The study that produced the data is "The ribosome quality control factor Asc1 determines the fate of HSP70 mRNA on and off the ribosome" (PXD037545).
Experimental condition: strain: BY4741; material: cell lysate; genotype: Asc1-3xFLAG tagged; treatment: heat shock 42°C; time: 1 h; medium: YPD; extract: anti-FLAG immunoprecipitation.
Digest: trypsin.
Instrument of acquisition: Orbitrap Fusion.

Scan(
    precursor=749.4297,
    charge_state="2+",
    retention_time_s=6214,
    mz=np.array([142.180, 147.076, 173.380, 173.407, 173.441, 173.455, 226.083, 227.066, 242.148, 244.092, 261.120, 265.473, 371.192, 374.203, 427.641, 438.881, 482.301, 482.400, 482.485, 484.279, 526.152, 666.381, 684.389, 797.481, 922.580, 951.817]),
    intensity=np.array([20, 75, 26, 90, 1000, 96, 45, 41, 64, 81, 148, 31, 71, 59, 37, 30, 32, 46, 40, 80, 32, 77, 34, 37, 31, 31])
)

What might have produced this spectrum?
  LQELISLIDVINQ, near certain, 99%

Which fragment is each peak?
147.076 y1, 242.148 b2, 244.092 y2-NH3, 261.120 y2, 371.192 b3, 374.203 y3, 484.279 b4, 666.381 b6-H2O, 684.389 b6, 797.481 b7

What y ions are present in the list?
y1, y2 and y3.

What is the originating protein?
Ribonuclease H2 subunit C (RNH203, Q12338), residues 98 to 110.

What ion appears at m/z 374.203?
m/z 374.203 corresponds to y3, i.e. the last 3 residues (INQ), charge 1+.